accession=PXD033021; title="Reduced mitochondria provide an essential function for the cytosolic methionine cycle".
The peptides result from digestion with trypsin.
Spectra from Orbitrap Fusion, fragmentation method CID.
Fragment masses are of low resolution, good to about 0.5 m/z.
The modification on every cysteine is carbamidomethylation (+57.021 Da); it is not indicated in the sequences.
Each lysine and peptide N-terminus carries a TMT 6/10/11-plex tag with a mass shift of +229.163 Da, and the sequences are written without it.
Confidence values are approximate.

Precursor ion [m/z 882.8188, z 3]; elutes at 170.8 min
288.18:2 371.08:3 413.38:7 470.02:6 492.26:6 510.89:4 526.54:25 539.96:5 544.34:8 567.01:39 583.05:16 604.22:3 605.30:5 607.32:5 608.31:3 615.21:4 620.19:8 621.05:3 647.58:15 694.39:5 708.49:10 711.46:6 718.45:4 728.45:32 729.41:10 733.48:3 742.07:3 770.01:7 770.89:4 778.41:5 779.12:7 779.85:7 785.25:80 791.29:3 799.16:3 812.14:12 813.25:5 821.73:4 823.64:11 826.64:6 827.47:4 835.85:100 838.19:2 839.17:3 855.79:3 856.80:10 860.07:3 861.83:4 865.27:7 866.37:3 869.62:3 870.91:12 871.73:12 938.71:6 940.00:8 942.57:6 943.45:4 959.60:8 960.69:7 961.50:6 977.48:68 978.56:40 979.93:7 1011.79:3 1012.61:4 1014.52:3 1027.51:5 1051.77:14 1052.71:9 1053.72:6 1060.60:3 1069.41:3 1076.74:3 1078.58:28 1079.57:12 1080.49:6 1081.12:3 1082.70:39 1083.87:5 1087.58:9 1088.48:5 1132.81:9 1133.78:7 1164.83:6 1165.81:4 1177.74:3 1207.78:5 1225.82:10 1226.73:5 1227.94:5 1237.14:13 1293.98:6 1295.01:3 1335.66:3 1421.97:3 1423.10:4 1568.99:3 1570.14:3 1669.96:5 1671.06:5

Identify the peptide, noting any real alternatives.
SLNALPLILEQFTPTATDGM[+15.9949]IR (confident, 99%)

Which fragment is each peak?
288.18 = y2 | 492.26 = y4 | 607.32 = y5 | 708.49 = y6 | 977.48 = y9 | 1078.58 = y10 | 1225.82 = y11 | 742.07 = y13^2 | 544.34 = b3 | 728.45 = b5 | 938.71 = b7 | 1051.77 = b8 | 1164.83 = b9 | 583.05 = b9^2 | 1293.98 = b10 | 647.58 = b10^2 | 1421.97 = b11 | 1568.99 = b12 | 785.25 = b12^2 | 1669.96 = b13 | 835.85 = b13^2 | 1237.14 = b21^2 | 1060.60 = y10-H2O | 526.54 = b8^2 or b3-H2O | 729.41 = b5+i | 978.56 = y9+i | 1052.71 = b8+i | 1079.57 = y10+i | 1226.73 = y11+i | 1295.01 = b10+i | 1570.14 = b12+i | 1671.06 = b13+i

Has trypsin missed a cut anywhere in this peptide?
None.

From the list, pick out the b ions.
b3, b5, b7, b8, b9, b10, b11, b12, b13 and b21.